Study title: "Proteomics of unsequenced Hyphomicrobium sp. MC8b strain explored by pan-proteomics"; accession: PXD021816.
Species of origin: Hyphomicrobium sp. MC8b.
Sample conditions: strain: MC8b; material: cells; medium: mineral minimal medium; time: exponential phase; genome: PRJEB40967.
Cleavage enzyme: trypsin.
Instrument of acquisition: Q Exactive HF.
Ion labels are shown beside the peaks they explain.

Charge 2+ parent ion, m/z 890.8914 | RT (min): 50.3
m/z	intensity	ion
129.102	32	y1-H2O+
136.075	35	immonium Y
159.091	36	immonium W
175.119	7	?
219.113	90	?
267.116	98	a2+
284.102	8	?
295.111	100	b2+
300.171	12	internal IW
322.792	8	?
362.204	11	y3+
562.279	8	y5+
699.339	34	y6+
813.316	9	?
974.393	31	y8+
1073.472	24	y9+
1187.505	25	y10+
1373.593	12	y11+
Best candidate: YMIWNVC(+57.02)DHAETNK (high, 99%)
PTMs: carbamidomethylation on C7
Theoretical neutral mass: 1779.7709 Da
Matched intensity: 79%
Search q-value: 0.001
Precursor neutral mass: 1779.768 Da